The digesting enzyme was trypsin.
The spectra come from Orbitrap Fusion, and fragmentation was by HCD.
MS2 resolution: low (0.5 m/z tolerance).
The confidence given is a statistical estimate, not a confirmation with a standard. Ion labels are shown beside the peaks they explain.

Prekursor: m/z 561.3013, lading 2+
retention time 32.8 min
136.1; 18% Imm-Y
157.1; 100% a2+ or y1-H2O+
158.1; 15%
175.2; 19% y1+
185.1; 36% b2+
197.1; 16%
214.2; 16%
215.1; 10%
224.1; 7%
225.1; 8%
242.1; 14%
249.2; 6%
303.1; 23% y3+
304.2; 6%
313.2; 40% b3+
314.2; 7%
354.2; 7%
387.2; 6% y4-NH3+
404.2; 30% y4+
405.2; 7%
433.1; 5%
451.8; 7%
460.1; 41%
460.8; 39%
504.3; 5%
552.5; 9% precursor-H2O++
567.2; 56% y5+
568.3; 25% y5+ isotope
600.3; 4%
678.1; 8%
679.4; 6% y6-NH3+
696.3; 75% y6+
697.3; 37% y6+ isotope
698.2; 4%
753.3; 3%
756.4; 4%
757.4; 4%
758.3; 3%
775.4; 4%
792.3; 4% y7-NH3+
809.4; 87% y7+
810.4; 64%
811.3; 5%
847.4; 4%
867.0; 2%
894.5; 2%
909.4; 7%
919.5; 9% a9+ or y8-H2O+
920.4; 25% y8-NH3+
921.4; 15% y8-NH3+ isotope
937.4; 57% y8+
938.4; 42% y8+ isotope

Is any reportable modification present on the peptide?
None.

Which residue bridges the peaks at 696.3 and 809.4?
It works out to 113.1, which fits leucine or isoleucine (L/I) (residue mass 113.1).

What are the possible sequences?
AIQLEYTGAR
Probability: 99%